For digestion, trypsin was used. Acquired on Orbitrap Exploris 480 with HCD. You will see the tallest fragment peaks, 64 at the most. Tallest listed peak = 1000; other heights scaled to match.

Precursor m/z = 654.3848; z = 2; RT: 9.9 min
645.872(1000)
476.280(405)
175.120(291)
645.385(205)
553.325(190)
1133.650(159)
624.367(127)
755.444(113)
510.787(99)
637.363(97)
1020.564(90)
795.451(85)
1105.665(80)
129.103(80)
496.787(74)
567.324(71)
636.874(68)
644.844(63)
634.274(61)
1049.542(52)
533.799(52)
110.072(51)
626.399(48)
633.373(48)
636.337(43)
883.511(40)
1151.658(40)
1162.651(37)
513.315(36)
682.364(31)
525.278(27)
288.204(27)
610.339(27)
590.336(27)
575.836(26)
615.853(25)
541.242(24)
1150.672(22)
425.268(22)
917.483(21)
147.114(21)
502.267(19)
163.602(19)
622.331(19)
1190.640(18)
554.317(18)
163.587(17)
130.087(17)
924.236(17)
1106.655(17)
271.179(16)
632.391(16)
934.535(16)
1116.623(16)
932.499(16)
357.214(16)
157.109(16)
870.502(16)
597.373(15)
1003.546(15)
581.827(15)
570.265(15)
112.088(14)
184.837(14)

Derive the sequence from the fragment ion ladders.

The precursor sits at m/z 654.3848 with charge 2+, so the neutral mass is 1306.755 Da.

The y-ion series, read from the C-terminus, with a start of 19.018 (water plus a proton):
y1 175.120: +156.102 = R
y2 288.204: +113.084 = L/I
y3 425.268: +137.064 = H
y4 553.325: +128.057 = Q
y5 682.364: +129.039 = E
y6 795.451: +113.087 = L/I
Interval from the last y ion to the full peptide (MH+): 512.31 = residues not identified by this step

b ladder, read from the N-terminal end, beginning with a proton (1.007):
b(n) 357.214: +356.207 = residues not identified by this step
b(n) 513.315: +156.101 = R
b(n) 626.399: +113.084 = L/I
b(n) 755.444: +129.045 = E
b(n) 883.511: +128.067 = Q
b(n) 1020.564: +137.053 = H
b(n) 1133.650: +113.086 = L/I
Delta mass, final b ion to full peptide (MH+ minus water): 156.10 = R

So far the sequence reads <356.207>RLEQHLR, with masses in place of the unread parts. L = Leu or Ile.

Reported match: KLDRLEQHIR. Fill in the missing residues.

KLD accounts for the 356.207 gap (calc. 356.206).
The whole peptide comes to 1306.747 Da, against 1306.755 measured.

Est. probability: 0.99
Ions assigned:
imm H 110.072
imm R-NH3 112.088
y1-H2O 157.109
y1 175.120
y2-NH3 271.179
y2 288.204
b3 357.214
y3 425.268
y7++ 476.280
b8-NH3++ 502.267
b8++ 510.787
b4 513.315
y8-NH3++ 525.278
y8++ 533.799
y4 553.325
b9++ 567.324
y9-NH3++ 581.827
y9++ 590.336
b5 626.399
precursor-H2O++ 645.385
precursor-NH3++ 645.872
y5 682.364
b6 755.444
y6 795.451
b7 883.511
y7-NH3 934.535
b8-NH3 1003.546
b8 1020.564
y8-NH3 1049.542
b9-NH3 1116.623
b9 1133.650
y9-NH3 1162.651